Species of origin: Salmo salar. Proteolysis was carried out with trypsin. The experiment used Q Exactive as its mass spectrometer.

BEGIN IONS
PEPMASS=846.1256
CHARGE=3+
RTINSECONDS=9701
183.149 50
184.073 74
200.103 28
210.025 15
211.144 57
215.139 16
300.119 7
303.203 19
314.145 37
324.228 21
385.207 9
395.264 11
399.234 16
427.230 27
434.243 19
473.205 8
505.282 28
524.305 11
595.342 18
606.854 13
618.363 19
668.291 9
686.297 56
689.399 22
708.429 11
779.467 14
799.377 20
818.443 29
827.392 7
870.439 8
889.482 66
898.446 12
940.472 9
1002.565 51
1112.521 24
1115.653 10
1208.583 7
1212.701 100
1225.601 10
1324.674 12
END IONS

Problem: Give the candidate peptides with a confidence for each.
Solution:
- AQNLPDSTLGDLVPLIAEALAMGVK - firm

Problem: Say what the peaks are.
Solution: 1212.70 (y12) | 889.48 (y9) | 211.14 (int LP) | 1002.57 (y10) | 183.15 (int LP-28) | 314.15 (b3) | 818.44 (y8) | 200.10 (b2) | 505.28 (y5) | 427.23 (b4) | 1112.52 (b11) | 689.40 (y7) | 324.23 (int PLI) | 303.20 (y3) | 618.36 (y6) | 434.24 (y4) | 595.34 (int PLIAEA) | 399.23 (a4) | 215.14 (int TL) | 606.85 (y12^2) | 1324.67 (b13) | 524.31 (int PLIAE) | 395.26 (int PLIA) | 1115.65 (y11) | 1225.60 (b12) | 940.47 (b9) | 385.21 (int GDLV) | 827.39 (b8) | 300.12 (int PDS) | 1208.58 (b12-17)